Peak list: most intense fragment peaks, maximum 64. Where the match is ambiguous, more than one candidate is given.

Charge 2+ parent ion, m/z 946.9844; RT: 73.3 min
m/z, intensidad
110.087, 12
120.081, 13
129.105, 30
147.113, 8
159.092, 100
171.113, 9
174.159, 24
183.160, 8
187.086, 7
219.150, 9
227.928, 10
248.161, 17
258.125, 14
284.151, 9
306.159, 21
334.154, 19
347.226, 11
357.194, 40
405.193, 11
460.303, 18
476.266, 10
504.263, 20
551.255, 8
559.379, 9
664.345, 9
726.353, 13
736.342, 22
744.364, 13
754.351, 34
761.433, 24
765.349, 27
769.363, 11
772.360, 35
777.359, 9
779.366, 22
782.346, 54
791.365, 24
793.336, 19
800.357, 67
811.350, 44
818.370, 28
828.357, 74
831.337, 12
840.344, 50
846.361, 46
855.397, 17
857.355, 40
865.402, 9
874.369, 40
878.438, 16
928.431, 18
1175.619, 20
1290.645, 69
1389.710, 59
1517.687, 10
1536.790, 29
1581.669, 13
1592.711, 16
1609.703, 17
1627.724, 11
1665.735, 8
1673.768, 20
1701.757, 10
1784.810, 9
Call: VAWFVDDDALSDVLVTK
Probability: 0.99
Modified residues: none
Elemental formula: C87H133N19O28
Explained intensity: 30%
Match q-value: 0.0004
Observed mass: 1891.954 Da
Assignments: imm. F (120.081), y1 (147.113), imm. W (159.092), b2 (171.113), y2 (248.161), y3 (347.226), b3 (357.194), int. AWF (405.193), a4 (476.266), b4 (504.263), y5 (559.379), y7 (761.433), y11 (1175.619), y12 (1290.645), y13 (1389.710), y14 (1536.790)

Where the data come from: Enzymatic digestion was performed using trypsin.